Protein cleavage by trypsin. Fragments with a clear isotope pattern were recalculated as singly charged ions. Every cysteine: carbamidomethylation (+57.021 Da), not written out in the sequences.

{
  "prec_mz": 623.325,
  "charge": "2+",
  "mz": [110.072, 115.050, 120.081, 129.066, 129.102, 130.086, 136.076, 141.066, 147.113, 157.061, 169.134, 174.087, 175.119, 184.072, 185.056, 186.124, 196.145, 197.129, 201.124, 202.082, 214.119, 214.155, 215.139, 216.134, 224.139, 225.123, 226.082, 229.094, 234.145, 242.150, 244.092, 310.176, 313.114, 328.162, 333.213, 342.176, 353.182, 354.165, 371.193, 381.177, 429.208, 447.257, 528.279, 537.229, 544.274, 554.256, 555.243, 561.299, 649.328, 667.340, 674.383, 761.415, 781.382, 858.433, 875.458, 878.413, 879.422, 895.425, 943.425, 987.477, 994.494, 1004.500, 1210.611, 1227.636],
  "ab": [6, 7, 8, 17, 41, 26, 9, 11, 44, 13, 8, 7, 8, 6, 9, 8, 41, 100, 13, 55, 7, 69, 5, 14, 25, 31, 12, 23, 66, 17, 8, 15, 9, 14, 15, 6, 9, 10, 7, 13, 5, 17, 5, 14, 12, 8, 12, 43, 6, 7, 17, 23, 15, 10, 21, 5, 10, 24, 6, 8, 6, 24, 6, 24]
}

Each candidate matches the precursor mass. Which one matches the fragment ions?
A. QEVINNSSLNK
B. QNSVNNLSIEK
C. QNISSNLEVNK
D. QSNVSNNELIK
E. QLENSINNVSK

E, sequence QLENSINNVSK. b and y ions matched in the spectrum: 1 for A, 2 for B, 1 for C, 2 for D and 11 for E.

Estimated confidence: 0.99
Assignments: {"129.10": "y1-H2O", "130.09": "y1-NH3", "147.11": "y1", "174.09": "NS-CO internal", "184.07": "NS-H2O internal", "186.12": "NV-CO internal", "201.12": "SI internal", "202.08": "NS internal", "214.12": "NV internal", "214.16": "a2", "216.13": "y2-H2O", "224.14": "b2-H2O", "225.12": "b2-NH3", "226.08": "EN-H2O internal", "229.09": "NN internal", "234.15": "y2", "242.15": "b2", "244.09": "EN internal", "328.16": "NNV internal", "333.21": "y3", "342.18": "INN internal", "353.18": "b3-H2O", "354.17": "b3-NH3", "371.19": "b3", "429.21": "NSIN internal", "447.26": "y4", "544.27": "y5-NH3", "554.26": "b5-H2O", "555.24": "b5-NH3", "561.30": "y5", "667.34": "b6-H2O", "674.38": "y6", "761.42": "y7", "781.38": "b7-H2O", "858.43": "y8-NH3", "875.46": "y8", "895.43": "b8-H2O", "987.48": "y9-NH3", "994.49": "b9-H2O", "1004.50": "y9"}